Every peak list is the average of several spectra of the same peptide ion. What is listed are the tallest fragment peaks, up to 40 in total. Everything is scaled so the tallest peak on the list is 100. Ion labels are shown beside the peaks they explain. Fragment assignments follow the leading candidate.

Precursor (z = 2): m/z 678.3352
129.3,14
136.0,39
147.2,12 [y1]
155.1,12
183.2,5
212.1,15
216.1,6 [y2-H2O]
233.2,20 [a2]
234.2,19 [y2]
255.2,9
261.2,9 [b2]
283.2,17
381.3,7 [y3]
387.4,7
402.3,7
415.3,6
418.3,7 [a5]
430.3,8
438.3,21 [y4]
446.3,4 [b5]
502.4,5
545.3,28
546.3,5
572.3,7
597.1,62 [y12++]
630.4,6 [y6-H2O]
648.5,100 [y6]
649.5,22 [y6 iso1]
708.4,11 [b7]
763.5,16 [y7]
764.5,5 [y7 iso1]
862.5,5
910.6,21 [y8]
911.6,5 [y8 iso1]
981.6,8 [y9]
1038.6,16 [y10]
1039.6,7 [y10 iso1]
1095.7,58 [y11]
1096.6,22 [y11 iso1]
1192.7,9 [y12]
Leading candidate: YPGGAFDPLGFSK 99%
Calculated mass: 1354.6558 Da; Matched intensity: 71%

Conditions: organism=Zea mays. Peptide fragmentation: HCD. The fragment scans are low resolution (about ±0.5 m/z).